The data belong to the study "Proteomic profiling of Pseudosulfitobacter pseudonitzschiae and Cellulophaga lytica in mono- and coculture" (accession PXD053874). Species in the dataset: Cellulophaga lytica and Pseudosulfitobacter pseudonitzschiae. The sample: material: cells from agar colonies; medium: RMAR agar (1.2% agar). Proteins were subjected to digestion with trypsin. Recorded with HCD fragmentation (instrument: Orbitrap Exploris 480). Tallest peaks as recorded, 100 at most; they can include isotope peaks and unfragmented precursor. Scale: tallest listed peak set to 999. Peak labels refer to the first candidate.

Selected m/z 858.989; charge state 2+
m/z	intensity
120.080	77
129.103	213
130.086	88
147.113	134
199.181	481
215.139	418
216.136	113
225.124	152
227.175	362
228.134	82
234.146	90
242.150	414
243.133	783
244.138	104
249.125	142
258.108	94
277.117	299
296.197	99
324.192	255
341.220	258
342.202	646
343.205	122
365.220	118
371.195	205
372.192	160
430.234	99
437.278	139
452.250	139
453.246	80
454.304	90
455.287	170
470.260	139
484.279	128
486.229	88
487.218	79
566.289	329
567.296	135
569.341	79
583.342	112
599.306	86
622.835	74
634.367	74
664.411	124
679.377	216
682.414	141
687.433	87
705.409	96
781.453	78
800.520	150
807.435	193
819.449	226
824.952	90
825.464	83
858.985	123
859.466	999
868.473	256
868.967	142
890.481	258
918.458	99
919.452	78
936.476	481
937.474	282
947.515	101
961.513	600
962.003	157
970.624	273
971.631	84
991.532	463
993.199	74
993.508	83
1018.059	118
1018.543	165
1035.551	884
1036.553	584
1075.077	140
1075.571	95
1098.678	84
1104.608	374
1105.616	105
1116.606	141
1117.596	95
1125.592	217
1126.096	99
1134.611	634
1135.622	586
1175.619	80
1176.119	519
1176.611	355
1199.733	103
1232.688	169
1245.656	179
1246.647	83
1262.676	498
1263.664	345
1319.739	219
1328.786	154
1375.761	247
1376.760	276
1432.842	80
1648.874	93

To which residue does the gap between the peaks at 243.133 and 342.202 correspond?
The peaks are 99.069 apart, matching valine (V) with residue mass 99.068.

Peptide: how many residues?
It has 15 residues.

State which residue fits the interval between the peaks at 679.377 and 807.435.
For a gap of 128.058, the match is glutamine (Q), with residue mass 128.059.

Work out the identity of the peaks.
147.113 (y1), 365.220 (y3), 452.250 (y4), 566.289 (y5), 679.377 (y6), 807.435 (y7), 936.476 (y8), 1035.551 (y9), 1134.611 (y10), 1262.676 (y11), 1375.761 (y12), 243.133 (b2), 342.202 (b3), 455.287 (b4), 583.342 (b5), 682.414 (b6), 129.103 (y1-H2O), 130.086 (y1-NH3), 918.458 (y8-H2O), 1116.606 (y10-H2O), 1245.656 (y11-NH3), 622.835 (y11-H2O++), 225.124 (b2-H2O), 324.192 (b3-H2O), 437.278 (b4-H2O), 664.411 (b6-H2O), 215.139 (a2), 858.985 (p++), 228.134 (internal QV), 242.150 (internal LQ), 258.108 (internal EQ), 341.220 (internal VLQ), 371.195 (internal EQI), 454.304 (internal LVLQ), 470.260 (internal VEQI), 120.080 (immonium F), 244.138 (b2 isotope), 343.205 (b3 isotope), 567.296 (y5 isotope), 937.474 (y8 isotope), 1036.553 (y9 isotope), 1135.622 (y10 isotope), 1376.760 (y12 isotope)

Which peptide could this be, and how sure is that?
ELVLQVVEQINSFAK
How sure: 0.90
Further peaks fit a co-eluting peptide: ILTTNLWSSELSKLTANAFLAQR, 3+, precursor 859.81. Ions: 227.175 (b2), 634.367 (y5), 705.409 (y6), 819.449 (y7), 890.481 (y8), 991.532 (y9), 1319.739 (y12)